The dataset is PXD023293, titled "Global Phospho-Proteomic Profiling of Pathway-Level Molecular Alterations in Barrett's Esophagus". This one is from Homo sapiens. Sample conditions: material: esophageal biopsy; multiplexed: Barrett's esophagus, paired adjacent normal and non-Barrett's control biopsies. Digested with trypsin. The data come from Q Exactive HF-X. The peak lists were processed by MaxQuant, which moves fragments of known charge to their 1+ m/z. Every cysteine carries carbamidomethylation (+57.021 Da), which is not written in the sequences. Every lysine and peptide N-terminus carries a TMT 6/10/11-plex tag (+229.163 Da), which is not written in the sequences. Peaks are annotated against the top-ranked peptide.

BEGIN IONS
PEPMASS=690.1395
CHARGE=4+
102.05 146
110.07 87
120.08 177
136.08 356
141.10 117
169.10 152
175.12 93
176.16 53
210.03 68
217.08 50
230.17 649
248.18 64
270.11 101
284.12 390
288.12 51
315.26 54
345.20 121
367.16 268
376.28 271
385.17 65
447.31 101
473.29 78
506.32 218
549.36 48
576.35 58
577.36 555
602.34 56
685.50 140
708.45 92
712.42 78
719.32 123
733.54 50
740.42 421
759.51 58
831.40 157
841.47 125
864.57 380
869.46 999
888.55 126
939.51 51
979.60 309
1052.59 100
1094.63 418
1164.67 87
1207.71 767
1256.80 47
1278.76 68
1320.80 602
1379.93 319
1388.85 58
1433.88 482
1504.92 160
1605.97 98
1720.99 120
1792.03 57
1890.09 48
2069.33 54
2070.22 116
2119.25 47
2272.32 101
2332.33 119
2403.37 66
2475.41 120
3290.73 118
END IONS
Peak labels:
* 376.28 = y1
* 733.54 = y2
* 864.57 = y3
* 979.60 = y4
* 1094.63 = y5
* 1207.71 = y6
* 1320.80 = y7
* 1433.88 = y8
* 1504.92 = y9
* 1605.97 = y10
* 1720.99 = y11
* 1792.03 = y12
* 506.32 = b2
* 577.36 = b3
* 740.42 = b4
* 869.46 = b5
* 315.26 = a1
* 549.36 = a3
* 712.42 = a4
* 841.47 = a5
* 141.10 = int PA-CO
* 169.10 = int PA
* 217.08 = int DT
* 270.11 = int ADT-H2O
* 284.12 = int PAD
* 288.12 = int ADT
* 385.17 = int PADT
* 102.05 = imm E
* 136.08 = imm Y
* 230.17 = tag ion
Best match: LYAYEPADTALLLDN[Deamidated]MKK (prob. 99%)
Monoisotopic mass: 2756.5279 Da
Precursor error: +0.4 ppm
Intensity explained: 71%
Bond coverage: 16 of 17
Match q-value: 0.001
Source protein: Anterior gradient protein 2 homolog (AGR2, O95994)
Organism: Homo sapiens
Observed mass: 2756.529 Da